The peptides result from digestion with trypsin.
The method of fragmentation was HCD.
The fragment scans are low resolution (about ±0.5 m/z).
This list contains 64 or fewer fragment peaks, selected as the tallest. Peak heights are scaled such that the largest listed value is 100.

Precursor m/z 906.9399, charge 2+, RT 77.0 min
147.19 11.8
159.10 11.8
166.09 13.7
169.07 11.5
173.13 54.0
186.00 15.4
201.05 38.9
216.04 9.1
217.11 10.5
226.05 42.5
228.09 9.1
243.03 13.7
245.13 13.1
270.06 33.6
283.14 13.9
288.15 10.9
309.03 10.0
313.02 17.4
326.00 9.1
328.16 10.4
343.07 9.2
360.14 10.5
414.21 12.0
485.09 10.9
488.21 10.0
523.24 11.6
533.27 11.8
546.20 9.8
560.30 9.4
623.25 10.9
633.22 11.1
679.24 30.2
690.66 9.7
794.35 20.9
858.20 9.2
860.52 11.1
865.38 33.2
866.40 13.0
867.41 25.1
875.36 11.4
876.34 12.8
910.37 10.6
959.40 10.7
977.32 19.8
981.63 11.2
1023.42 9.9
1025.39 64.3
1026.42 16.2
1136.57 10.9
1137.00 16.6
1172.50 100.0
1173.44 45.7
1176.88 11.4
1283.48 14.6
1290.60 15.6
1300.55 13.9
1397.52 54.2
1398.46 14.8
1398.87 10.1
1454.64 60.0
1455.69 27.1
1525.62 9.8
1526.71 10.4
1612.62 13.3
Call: SLSAGPQFC(cam)ADRPFLF (confidence 99%)
Mods: carbamidomethylation on C9; Mass error: -0.7 ppm; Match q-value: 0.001; Cleavage: one end was not made by the enzyme
Assigned peaks:
m/z 166.09: y1
m/z 173.13: a2
m/z 201.05: b2
m/z 270.06: b3-H2O
m/z 288.15: b3
m/z 523.24: y4
m/z 623.25: b7-H2O
m/z 679.24: y5
m/z 794.35: y6
m/z 865.38: y7
m/z 866.40: y7 iso1
m/z 1025.39: y8
m/z 1026.42: y8 iso1
m/z 1172.50: y9
m/z 1173.44: y9 iso1
m/z 1283.48: y10-NH3
m/z 1290.60: b12
m/z 1300.55: y10
m/z 1397.52: y11
m/z 1398.46: y11 iso1
m/z 1454.64: y12
m/z 1455.69: y12 iso1
m/z 1525.62: y13
m/z 1526.71: y13 iso1
m/z 1612.62: y14